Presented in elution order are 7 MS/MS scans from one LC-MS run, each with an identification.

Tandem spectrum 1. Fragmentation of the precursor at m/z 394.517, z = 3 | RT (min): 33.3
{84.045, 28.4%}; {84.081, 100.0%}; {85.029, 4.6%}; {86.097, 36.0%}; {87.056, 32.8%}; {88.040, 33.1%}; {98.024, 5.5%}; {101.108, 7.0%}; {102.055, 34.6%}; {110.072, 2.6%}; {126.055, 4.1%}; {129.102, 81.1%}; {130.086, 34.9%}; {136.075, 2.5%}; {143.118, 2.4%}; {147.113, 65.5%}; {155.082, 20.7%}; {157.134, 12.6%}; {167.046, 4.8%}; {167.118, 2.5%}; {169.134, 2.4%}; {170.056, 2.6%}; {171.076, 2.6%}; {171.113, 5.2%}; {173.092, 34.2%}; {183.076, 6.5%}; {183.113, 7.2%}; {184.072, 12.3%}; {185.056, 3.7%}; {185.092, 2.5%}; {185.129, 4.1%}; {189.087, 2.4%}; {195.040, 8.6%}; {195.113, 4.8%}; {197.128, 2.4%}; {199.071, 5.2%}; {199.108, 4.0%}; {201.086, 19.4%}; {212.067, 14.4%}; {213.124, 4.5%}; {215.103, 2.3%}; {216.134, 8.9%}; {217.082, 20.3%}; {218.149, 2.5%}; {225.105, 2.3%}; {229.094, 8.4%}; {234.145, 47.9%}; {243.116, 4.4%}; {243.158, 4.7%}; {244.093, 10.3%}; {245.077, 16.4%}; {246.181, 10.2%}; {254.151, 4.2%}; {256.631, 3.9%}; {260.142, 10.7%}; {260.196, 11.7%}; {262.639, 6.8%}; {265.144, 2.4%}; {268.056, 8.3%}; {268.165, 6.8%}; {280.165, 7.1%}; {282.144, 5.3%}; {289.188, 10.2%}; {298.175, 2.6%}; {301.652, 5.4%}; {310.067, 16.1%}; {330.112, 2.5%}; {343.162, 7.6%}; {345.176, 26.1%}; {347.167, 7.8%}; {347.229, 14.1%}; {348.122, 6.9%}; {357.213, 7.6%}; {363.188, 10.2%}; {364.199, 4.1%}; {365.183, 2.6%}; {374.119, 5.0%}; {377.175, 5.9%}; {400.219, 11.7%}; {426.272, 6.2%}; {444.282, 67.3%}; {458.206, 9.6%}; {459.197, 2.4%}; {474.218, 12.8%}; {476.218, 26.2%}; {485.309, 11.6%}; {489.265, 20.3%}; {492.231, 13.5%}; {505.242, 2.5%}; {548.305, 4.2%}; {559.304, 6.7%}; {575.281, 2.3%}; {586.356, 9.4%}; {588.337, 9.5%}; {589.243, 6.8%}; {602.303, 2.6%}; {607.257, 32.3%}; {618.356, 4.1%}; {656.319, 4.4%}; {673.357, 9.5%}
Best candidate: KMSEVDEESK
Estimated probability: 0.99
Fragment ions: 84.045 [imm. E-H2O], 84.081 [imm. K-NH3], 88.040 [imm. D], 101.108 [a1], 102.055 [imm. E], 129.102 [y1-H2O], 130.086 [y1-NH3], 147.113 [y1], 173.092 [y3-H2O^2], 216.134 [y2-H2O], 234.145 [y2], 243.116 [b2-NH3], 260.142 [b2], 330.112 [int. MSE-H2O], 345.176 [y3-H2O], 348.122 [int. MSE], 363.188 [y3], 374.119 [int. DEE], 458.206 [b4-H2O], 474.218 [y4-H2O], 476.218 [b4], 492.231 [y4], 575.281 [b5], 589.243 [y5-H2O], 607.257 [y5]

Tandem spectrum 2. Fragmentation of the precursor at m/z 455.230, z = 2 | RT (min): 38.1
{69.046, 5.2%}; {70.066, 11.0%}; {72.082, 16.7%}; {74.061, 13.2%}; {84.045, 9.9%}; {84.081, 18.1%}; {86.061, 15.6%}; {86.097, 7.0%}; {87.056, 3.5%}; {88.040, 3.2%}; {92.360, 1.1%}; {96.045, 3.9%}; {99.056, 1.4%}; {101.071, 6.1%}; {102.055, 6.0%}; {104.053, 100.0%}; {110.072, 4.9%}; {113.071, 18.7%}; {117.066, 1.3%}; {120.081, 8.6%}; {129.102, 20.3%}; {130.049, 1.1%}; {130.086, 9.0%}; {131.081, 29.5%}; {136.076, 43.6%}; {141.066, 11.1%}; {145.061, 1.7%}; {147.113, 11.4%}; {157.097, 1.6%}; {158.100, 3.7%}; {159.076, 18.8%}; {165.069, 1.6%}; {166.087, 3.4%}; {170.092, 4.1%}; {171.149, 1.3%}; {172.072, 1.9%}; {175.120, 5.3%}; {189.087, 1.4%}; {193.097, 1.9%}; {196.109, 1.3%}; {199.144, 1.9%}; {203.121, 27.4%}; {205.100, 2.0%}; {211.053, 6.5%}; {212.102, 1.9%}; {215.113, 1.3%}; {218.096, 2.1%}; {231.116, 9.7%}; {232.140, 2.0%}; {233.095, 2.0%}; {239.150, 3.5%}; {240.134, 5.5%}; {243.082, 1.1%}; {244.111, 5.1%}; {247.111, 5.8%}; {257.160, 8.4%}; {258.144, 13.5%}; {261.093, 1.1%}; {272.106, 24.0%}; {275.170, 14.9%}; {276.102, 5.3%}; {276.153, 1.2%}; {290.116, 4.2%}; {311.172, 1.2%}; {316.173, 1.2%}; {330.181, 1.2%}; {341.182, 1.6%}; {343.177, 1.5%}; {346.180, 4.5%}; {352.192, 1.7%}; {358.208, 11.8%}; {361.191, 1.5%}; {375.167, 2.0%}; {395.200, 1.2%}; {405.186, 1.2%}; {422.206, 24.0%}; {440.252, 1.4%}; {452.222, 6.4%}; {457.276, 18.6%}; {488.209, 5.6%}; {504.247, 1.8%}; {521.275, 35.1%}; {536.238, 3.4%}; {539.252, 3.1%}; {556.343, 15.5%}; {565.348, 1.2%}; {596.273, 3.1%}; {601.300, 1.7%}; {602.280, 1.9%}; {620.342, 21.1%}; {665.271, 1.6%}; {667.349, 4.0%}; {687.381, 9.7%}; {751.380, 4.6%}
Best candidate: GTMVVM[Oxidation]QK
Estimated probability: 0.99
Fragment ions: 72.082 [imm. V], 74.061 [imm. T], 84.045 [imm. Q-NH3], 84.081 [imm. K-NH3], 101.071 [imm. Q], 104.053 [imm. M], 129.102 [y1-H2O], 130.086 [y1-NH3], 131.081 [a2], 141.066 [b2-H2O], 147.113 [y1], 159.076 [b2], 171.149 [int. VV-CO], 199.144 [int. VV], 203.121 [int. MV-CO], 205.100 [int. TM-CO], 231.116 [int. MV], 233.095 [int. TM], 247.111 [int. VM[Oxidation]], 257.160 [y2-H2O], 258.144 [y2-NH3], 272.106 [b3-H2O], 275.170 [y2], 276.102 [int. M[Oxidation]Q], 290.116 [b3], 330.181 [int. MVV], 346.180 [int. VVM[Oxidation]], 358.208 [y3-CH4SO], 375.167 [int. VM[Oxidation]Q], 422.206 [y3], 457.276 [y4-CH4SO], 504.247 [y4-NH3], 521.275 [y4], 556.343 [y5-CH4SO], 620.342 [y5], 687.381 [y6-CH4SO], 751.380 [y6]

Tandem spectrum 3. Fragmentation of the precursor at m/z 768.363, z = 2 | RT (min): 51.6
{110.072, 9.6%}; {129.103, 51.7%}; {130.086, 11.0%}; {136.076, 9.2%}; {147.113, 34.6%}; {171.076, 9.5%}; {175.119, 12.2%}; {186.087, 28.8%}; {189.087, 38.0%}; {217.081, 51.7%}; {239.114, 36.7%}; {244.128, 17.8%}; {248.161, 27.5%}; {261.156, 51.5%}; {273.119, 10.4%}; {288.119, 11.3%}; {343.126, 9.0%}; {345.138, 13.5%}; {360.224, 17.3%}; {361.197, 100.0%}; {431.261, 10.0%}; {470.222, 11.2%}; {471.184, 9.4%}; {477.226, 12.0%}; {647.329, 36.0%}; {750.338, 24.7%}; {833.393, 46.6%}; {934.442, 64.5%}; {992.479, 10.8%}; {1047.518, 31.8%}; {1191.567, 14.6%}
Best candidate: SEQGSLTGESEAVNK
Estimated probability: 0.99
Fragment ions: 129.103 [y1-H2O], 130.086 [y1-NH3], 147.113 [y1], 186.087 [int. QG], 189.087 [a2], 217.081 [b2], 244.128 [y2-NH3], 261.156 [y2], 273.119 [int. QGS], 288.119 [int. TGE], 345.138 [b3], 360.224 [y3], 431.261 [y4], 471.184 [b5-H2O], 647.329 [y6], 833.393 [y8], 934.442 [y9], 1047.518 [y10], 1191.567 [y12]

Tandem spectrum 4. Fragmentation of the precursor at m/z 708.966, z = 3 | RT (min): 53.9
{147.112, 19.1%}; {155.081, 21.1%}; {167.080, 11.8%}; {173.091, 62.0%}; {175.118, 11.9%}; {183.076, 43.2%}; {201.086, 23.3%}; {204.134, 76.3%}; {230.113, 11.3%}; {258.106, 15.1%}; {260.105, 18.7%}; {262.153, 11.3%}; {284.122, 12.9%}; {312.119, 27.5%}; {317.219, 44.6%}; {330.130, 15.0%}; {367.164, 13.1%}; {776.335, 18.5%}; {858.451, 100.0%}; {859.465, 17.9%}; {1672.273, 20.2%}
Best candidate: EAEMQEADDTTKDDNDIGK
Estimated probability: 0.90
Fragment ions: 147.112 [y1], 173.091 [a2], 183.076 [b2-H2O], 201.086 [b2], 204.134 [y2], 230.113 [int. QE-CO], 258.106 [int. QE], 260.105 [int. MQ], 312.119 [b3-H2O], 317.219 [y3], 330.130 [b3], 776.335 [y7]

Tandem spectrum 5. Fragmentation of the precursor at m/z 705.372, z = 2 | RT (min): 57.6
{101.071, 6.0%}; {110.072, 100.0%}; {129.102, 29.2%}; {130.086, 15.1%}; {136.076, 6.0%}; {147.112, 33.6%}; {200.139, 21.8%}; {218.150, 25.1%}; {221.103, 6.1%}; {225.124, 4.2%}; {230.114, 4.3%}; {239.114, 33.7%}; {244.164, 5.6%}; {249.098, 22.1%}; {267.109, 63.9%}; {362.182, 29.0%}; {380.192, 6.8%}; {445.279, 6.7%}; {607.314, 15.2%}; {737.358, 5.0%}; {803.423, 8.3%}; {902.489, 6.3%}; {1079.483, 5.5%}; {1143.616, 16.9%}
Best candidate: HELQVTQENLAK
Estimated probability: 0.99
Fragment ions: 101.071 [imm. Q], 110.072 [imm. H], 129.102 [y1-H2O], 130.086 [y1-NH3], 147.112 [y1], 200.139 [y2-H2O], 218.150 [y2], 230.114 [int. TQ], 239.114 [a2], 249.098 [b2-H2O], 267.109 [b2], 362.182 [b3-H2O], 380.192 [b3], 445.279 [y4], 607.314 [b5], 803.423 [y7], 902.489 [y8], 1143.616 [y10]

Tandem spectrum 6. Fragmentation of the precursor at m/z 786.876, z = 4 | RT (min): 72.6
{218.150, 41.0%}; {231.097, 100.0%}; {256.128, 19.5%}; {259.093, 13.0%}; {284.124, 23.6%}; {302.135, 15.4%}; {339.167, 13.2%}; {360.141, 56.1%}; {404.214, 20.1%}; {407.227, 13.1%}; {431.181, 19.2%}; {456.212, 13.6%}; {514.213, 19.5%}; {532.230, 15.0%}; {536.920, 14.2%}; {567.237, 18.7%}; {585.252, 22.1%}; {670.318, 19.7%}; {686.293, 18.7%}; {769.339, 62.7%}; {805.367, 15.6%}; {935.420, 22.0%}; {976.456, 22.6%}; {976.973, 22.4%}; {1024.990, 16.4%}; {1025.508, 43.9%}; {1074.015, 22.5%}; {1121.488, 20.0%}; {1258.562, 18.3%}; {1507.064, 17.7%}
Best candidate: TEEATATTPPPPPPVASLEHGEGAHHEGEAK
Estimated probability: 0.90
Fragment ions: 218.150 [y2], 231.097 [b2], 259.093 [int. EE], 284.124 [int. EAT-H2O], 302.135 [int. EAT], 360.141 [b3], 404.214 [y4], 431.181 [b4], 514.213 [b5-H2O], 532.230 [b5], 585.252 [b6-H2O], 670.318 [y6], 686.293 [b7-H2O], 805.367 [b8], 935.420 [y9], 976.456 [y19^2], 1024.990 [y20^2], 1121.488 [y11], 1258.562 [y12]

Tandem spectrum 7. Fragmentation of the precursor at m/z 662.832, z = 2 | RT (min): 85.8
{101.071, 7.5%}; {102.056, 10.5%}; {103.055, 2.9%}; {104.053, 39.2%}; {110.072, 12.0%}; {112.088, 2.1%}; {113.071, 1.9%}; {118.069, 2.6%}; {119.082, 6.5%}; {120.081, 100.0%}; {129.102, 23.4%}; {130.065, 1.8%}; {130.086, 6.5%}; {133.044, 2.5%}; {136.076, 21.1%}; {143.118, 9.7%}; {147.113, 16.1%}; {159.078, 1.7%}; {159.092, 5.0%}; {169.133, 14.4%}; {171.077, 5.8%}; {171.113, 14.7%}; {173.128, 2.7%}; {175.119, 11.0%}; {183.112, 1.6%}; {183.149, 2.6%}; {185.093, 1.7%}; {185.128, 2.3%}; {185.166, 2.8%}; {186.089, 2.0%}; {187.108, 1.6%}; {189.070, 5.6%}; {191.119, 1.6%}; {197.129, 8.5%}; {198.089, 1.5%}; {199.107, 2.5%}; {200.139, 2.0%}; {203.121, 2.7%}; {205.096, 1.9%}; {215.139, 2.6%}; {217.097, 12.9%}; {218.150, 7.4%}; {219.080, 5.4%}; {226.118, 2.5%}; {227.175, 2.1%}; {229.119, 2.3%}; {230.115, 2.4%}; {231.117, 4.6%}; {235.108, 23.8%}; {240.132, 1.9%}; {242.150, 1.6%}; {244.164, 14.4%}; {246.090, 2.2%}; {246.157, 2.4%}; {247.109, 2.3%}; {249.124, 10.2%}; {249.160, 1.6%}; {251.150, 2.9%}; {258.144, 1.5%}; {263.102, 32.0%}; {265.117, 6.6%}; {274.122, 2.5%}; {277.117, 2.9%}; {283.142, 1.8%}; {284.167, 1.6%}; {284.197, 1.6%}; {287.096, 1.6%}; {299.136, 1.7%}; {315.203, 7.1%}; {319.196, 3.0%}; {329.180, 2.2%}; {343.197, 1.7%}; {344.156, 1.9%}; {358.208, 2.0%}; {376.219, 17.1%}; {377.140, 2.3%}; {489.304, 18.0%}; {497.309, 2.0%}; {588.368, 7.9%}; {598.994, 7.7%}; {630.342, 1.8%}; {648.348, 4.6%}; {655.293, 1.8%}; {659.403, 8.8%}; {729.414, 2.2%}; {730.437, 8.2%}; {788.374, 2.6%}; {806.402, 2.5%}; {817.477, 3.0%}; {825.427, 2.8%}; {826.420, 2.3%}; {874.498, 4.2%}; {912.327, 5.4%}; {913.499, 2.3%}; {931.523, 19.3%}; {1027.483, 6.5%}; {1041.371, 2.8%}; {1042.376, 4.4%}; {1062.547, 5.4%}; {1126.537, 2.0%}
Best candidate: FDMGGSAAVLGTAK
Estimated probability: 0.99
Fragment ions: 104.053 [imm. M], 120.081 [imm. F], 129.102 [y1-H2O], 130.086 [y1-NH3], 143.118 [int. AV-CO], 147.113 [y1], 159.078 [int. SA], 171.113 [int. AV], 189.070 [int. MG], 200.139 [y2-H2O], 218.150 [y2], 230.115 [int. SAA], 235.108 [a2], 242.150 [int. AAV], 246.090 [int. MGG], 263.102 [b2], 284.197 [int. AVL], 319.196 [y3], 329.180 [int. SAAV], 343.197 [int. LGTA], 358.208 [y4-H2O], 376.219 [y4], 489.304 [y5], 588.368 [y6], 659.403 [y7], 730.437 [y8], 817.477 [y9], 874.498 [y10], 913.499 [y11-H2O], 931.523 [y11], 1062.547 [y12]

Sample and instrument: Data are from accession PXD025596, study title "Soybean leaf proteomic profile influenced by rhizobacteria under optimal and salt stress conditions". Species sampled: Glycine max. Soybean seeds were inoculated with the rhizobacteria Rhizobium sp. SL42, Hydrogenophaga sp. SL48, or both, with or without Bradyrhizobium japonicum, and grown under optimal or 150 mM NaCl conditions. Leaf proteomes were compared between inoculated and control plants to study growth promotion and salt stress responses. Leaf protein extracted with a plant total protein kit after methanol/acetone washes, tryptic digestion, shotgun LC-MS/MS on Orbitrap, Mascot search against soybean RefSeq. Sample conditions: material: leaf; setting: growth chamber, vermiculite; time: 28 days after planting. Digestion of the proteins employed trypsin. The peptides were measured on Q Exactive HF.